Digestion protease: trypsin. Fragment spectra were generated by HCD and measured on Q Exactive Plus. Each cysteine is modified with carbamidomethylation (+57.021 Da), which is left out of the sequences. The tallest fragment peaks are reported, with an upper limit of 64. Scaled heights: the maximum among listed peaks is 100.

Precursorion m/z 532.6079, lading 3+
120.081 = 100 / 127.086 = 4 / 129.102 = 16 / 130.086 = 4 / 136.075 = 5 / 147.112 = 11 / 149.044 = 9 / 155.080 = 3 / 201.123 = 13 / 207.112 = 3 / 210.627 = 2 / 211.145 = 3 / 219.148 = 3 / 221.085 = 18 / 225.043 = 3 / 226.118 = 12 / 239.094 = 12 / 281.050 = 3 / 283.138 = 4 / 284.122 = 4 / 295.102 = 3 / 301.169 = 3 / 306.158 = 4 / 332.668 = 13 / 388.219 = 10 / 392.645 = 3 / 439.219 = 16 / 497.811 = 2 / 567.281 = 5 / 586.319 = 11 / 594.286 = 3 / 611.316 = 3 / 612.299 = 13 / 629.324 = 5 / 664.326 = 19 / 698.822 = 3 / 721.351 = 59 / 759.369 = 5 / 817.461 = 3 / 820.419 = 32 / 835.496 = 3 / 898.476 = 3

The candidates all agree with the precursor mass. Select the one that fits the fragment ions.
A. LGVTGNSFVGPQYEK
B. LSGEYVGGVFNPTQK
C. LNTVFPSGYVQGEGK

The answer is A, LGVTGNSFVGPQYEK. Matches (b and y ions) = 8 for A, 2 for B and 1 for C.

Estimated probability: 99%
Marked peaks: 120.081 = immonium F, 721.351 = y6, 820.419 = y7, 664.326 = y5, 439.219 = y3, 129.102 = y1-H2O, 612.299 = b7-NH3, 201.123 = VT internal, 332.668 = y5 2+, 226.118 = PQ internal, 147.112 = y1, 629.324 = b7, 567.281 = y4, 759.369 = b8-NH3, 136.075 = immonium Y, 130.086 = y1-NH3, 127.086 = GP-CO internal, 283.138 = GPQ internal, 155.080 = GP internal, 611.316 = b7-H2O